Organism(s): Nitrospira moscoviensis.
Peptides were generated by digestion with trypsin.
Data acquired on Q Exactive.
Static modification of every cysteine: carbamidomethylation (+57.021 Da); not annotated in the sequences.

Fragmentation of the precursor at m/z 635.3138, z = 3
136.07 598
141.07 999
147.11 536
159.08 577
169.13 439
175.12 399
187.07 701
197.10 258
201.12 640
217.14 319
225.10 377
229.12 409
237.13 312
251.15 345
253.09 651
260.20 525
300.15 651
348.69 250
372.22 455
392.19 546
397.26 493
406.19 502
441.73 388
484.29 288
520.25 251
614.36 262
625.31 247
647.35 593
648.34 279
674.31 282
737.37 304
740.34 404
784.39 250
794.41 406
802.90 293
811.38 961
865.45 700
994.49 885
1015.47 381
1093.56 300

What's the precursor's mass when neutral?
1902.920 Da, calculated as (m/z − 1.00728) × 3.

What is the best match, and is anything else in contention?
ADLMKDHVEAFYSHLK [very strong]

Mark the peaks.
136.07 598 imm Y
141.07 999 n/a
147.11 536 y1
159.08 577 a2
169.13 439 n/a
175.12 399 n/a
187.07 701 b2
197.10 258 internal SH-CO
201.12 640 internal DL-CO
217.14 319 n/a
225.10 377 internal SH
229.12 409 internal DL
237.13 312 internal HV
251.15 345 internal HL
253.09 651 internal DH
260.20 525 y2
300.15 651 b3
348.69 250 n/a
372.22 455 n/a
392.19 546 n/a
397.26 493 y3
406.19 502 b7++
441.73 388 n/a
484.29 288 y4
520.25 251 b9++
614.36 262 n/a
625.31 247 n/a
647.35 593 y5
648.34 279 n/a
674.31 282 b6
737.37 304 y12++
740.34 404 n/a
784.39 250 n/a
794.41 406 y6
802.90 293 y13++
811.38 961 b7
865.45 700 y7
994.49 885 y8
1015.47 381 n/a
1093.56 300 y9

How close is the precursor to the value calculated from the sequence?
Calc. m/z 635.3172, error -5.4 ppm.